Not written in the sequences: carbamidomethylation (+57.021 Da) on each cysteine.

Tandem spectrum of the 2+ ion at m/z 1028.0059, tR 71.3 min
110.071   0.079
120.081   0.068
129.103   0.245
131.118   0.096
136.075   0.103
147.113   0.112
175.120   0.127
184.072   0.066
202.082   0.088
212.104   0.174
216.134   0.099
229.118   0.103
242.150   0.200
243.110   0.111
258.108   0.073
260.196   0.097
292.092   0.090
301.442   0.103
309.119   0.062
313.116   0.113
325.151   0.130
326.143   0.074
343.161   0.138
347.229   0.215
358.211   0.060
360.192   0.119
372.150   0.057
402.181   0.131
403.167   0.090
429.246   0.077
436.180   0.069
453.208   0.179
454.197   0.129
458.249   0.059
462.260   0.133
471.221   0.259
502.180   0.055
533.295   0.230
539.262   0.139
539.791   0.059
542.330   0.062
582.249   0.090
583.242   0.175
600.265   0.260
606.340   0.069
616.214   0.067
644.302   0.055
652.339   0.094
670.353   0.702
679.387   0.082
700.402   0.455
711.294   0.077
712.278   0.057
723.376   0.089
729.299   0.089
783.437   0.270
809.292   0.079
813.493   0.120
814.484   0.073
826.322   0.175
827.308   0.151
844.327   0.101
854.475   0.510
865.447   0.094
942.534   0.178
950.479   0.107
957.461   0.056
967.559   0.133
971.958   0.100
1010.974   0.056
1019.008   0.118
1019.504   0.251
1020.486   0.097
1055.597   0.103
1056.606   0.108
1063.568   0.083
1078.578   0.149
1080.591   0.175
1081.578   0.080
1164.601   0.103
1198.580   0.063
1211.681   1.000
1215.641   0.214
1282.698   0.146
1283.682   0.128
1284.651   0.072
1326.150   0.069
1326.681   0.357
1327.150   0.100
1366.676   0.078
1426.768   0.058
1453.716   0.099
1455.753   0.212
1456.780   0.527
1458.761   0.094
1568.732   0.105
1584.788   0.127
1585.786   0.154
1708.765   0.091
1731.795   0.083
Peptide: IS[Formyl]NQEEDPFIAIHADSKL
Probability correct: 40%
Close rivals: [Formyl]-ISNQEEDPFIAIHADSKL [25%]
Localization is not certain.
Precursor neutral mass: 2053.997 Da
Identified fragments under the best match:
y2	260.196
y3	347.229
y4	462.260
y5	533.295
y6	670.353
y7	783.437
y8	854.475
y9	967.559
y11	1211.681
y11++	606.340
y13	1455.753
y14	1584.788
b2	229.118
b3	343.161
b4	471.221
b5	600.265
b6	729.299
b7	844.327
b15	1708.765
y6-H2O	652.339
b3-H2O	325.151
b4-H2O	453.208
b4-NH3	454.197
b5-H2O	582.249
b5-NH3	583.242
b6-H2O	711.294
b6-NH3	712.278
b7-H2O	826.322
b7-NH3	827.308
parent-H2O++	1019.008
parent-NH3++	1019.504
int(SK)	216.134
int(NQ)	243.110
int(QE)	258.108
int(PFI)	358.211
int(NQE)	372.150
int(QEED)	502.180
Imm-H	110.071
Imm-F	120.081
y14 M+1	1585.786

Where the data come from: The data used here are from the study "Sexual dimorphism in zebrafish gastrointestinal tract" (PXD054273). The sample is from Danio rerio. The peptides come from proteins digested with trypsin. Setup: Q Exactive HF, HCD.